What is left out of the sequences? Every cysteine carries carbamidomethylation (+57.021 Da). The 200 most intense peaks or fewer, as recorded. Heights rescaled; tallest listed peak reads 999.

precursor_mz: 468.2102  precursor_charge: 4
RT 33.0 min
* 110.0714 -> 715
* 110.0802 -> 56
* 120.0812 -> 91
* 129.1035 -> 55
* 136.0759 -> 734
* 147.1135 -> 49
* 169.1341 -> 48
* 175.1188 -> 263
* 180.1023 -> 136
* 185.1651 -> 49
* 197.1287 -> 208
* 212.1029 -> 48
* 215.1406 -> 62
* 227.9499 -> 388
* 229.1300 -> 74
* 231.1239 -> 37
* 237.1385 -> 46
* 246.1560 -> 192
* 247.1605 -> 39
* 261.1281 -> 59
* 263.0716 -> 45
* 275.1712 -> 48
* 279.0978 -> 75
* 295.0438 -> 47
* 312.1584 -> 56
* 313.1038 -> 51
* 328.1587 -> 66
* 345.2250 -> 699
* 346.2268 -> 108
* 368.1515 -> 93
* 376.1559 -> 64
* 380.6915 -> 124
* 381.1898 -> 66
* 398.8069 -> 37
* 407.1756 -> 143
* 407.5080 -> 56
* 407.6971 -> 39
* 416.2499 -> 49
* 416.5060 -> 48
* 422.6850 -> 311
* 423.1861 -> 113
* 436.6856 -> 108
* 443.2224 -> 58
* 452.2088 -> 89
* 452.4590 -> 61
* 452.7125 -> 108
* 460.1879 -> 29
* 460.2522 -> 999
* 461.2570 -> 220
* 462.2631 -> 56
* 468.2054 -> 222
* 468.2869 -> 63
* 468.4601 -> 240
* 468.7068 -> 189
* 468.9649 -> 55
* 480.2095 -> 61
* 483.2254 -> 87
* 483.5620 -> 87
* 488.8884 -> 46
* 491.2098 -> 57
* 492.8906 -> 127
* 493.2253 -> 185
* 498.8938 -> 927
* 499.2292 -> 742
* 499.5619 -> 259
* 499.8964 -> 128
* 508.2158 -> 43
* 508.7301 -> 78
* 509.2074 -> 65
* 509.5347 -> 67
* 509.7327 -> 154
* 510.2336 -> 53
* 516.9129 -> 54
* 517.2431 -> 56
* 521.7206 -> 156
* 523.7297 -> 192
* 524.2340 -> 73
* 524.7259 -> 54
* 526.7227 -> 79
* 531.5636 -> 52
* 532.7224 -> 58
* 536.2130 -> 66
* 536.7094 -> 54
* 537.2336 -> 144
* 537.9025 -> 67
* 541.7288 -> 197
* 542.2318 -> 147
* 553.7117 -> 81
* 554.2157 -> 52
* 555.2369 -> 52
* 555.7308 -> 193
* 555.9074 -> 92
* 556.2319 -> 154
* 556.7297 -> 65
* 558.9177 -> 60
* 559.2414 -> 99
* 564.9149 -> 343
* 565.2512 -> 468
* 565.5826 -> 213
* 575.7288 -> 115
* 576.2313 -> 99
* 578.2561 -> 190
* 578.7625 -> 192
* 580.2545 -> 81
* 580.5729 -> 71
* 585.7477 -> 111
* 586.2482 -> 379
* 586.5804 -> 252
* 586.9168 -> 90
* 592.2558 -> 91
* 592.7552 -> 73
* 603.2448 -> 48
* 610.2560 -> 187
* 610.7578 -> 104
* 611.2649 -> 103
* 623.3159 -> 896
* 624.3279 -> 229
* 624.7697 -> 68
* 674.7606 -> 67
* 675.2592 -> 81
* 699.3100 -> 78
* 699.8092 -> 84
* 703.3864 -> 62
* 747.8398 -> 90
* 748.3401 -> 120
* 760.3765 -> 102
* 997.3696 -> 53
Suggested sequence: IM(ox)DPNIVGSEHYDVAR and a calcium ion in place of two protons (+37.947 Da), position not fixed by the fragments
ID confidence: probable, 90%
Organism: Heterocephalus glaber
Observed mass: 1868.812 Da
Ions assigned:
110.0714  imm H
136.0759  imm Y
175.1188  y1
197.1287  b2-CH4SO
212.1029  int(PN)
229.1300  y2-NH3
246.1560  y2
247.1605  y2 M+1
261.1281  b2
263.0716  int(M(ox)D)
279.0978  int(YD)
312.1584  y5++
345.2250  y3
346.2268  y3 M+1
376.1559  b3
380.6915  y6++
381.1898  y6++ M+1
443.2224  y4-NH3
452.2088  precursor-CH4SO++++
452.4590  precursor-CH4SO++++ M+1
452.7125  precursor-CH4SO++++ M+2
460.2522  y4
461.2570  y4 M+1
462.2631  y4 M+2
468.2054  precursor++++
468.4601  precursor++++ M+1
468.7068  precursor++++ M+2
498.8938  y13+++
499.2292  y13+++ M+1
499.5619  y13+++ M+2
499.8964  y13+++ M+3
536.2130  y9++
536.7094  y9++ M+1
537.2336  y14+++
585.7477  y10++
586.2482  y15+++
586.5804  y15+++ M+1
586.9168  y15+++ M+2
623.3159  y5
699.3100  y12++
699.8092  y12++ M+1
747.8398  y13++
748.3401  y13++ M+1
760.3765  y6
997.3696  y8-NH3

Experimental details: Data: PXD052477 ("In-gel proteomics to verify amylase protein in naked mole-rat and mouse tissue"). Organisms in this study: Mus musculus and Heterocephalus glaber. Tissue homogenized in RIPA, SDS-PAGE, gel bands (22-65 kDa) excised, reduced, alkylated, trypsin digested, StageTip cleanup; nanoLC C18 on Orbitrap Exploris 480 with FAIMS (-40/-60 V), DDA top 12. Sample details: extract: in-gel tryptic digest. The protease here was trypsin. The instrument in this experiment was Orbitrap Exploris 480; ions were fragmented by HCD.